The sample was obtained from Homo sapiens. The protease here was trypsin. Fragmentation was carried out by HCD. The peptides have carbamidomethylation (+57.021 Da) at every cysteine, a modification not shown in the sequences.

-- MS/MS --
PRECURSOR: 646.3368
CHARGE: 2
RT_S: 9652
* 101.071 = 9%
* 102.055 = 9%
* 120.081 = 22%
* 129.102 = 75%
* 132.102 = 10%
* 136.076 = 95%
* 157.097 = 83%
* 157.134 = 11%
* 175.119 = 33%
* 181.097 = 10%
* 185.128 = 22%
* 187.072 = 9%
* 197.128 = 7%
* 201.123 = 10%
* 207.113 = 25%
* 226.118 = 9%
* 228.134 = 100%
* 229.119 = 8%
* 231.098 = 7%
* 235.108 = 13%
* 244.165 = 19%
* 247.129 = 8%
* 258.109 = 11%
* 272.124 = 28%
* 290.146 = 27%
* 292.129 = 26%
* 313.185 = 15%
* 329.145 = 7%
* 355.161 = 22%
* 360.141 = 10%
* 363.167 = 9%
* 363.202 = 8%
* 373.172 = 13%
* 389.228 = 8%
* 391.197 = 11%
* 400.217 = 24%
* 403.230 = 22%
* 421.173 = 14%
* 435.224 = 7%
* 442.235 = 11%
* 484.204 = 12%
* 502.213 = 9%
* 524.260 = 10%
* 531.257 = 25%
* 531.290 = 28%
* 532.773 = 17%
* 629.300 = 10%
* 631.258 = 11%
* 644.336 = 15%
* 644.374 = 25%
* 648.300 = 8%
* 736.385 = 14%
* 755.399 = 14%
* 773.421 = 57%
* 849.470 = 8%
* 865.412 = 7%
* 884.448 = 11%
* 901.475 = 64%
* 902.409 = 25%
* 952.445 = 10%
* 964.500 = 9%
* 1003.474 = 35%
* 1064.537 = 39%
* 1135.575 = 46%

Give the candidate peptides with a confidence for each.
(carb)-LAYQELQIDR
Match confidence: firm

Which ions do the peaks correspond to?
mz,ion
101.071,Q immonium
102.055,E immonium
129.102,a1
136.076,Y immonium
157.097,b1
175.119,y1
201.123,int ID-CO
207.113,int AY-CO
228.134,b2
229.119,int ID
235.108,int AY
258.109,int QE
290.146,y2
292.129,int YQ
363.167,int AYQ
363.202,a3
391.197,b3
403.230,y3
421.173,int YQE
442.235,y7-H2O²⁺
524.260,y8-NH3²⁺
531.290,y4
532.773,y8²⁺
644.374,y5
648.300,b5
755.399,y6-H2O
773.421,y6
884.448,y7-NH3
901.475,y7
1064.537,y8
1135.575,y9

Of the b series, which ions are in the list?
b1, b2, b3 and b5.

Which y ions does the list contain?
y1, y2, y3, y4, y5, y6, y7, y8 and y9.

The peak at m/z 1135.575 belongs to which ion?
m/z 1135.575 = y9; the last 9 residues (AYQELQIDR), charge 1+.